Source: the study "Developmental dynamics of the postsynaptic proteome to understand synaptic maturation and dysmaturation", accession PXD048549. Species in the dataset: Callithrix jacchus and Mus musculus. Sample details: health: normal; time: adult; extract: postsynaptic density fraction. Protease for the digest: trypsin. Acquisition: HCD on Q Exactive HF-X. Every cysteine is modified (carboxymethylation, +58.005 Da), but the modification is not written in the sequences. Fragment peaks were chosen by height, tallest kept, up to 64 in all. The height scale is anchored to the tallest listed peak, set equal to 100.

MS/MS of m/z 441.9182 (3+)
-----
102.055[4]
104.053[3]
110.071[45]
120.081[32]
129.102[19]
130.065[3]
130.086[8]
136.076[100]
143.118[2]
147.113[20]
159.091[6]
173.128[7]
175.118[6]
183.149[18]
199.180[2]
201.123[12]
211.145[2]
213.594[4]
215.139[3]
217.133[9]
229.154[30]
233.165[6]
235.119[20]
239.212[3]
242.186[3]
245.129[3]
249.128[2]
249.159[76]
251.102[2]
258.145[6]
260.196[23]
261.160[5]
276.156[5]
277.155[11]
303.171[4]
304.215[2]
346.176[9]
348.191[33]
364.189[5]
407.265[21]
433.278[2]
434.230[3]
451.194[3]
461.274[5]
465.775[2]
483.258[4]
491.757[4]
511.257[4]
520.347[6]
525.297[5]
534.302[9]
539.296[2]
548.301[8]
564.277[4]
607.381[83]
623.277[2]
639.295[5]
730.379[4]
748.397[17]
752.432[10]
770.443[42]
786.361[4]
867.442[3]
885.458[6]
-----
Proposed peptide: HPTDLLAHPIPI
Confidence: 0.99
Elemental formula: C62H98N16O16
Calculated monoisotopic mass: 1322.7347 Da
Precursor error: -1.4 ppm
Matched intensity: 18%
Backbone bonds with an ion: 7 of 11
Protein match: Bassoon presynaptic cytomatrix protein (BSN, F6T4B8)
Position in protein: 2052-2063
Precursor neutral mass: 1322.733 Da
Cleavage: one end was not made by the enzyme
Stretches of unproven order: H1-P2, T3-D4, L6-A7, P11-I12
Marked peaks: 229.15 (y2); 235.12 (b2); 451.19 (b4); 564.28 (b5); 748.40 (b7); 885.46 (b8); 491.76 (b9(2+)); 548.30 (b10(2+)); 211.15 (y2-H2O); 867.44 (b8-H2O); 434.23 (b8-H2O(2+)); 539.30 (b10-H2O(2+)); 110.07 (immonium H)